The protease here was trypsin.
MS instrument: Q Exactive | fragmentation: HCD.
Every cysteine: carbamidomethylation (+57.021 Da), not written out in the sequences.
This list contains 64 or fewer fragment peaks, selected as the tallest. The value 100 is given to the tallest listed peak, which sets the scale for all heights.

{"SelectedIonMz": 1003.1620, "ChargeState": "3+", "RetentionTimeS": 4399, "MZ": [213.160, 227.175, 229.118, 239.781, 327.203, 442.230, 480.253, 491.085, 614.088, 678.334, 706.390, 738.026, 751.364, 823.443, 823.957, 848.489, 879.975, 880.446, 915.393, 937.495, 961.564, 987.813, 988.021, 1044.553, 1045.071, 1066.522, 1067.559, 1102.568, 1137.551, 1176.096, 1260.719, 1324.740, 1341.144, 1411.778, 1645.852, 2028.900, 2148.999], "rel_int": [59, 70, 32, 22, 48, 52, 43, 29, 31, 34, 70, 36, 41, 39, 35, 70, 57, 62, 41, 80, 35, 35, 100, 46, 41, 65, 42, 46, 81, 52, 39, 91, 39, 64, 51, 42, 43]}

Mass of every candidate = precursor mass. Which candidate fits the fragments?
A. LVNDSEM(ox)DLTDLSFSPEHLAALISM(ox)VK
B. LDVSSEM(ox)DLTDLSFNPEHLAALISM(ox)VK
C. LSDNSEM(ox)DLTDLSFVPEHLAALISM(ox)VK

A

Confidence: confident, 99%
Annotated peaks: y4+ = 480.253, y8+ = 848.489, y9+ = 961.564, y12+ = 1324.740, y13+ = 1411.778, y13++ = 706.390, y15+ = 1645.852, y15++ = 823.443, y16++ = 879.975, y17++ = 937.495, y18++ = 988.021, y19++ = 1044.553, y24++ = 1341.144, b2+ = 213.160, b3+ = 327.203, b4+ = 442.230, b18-H2O+ = 2028.900, internal LI = 227.175, internal DL = 229.118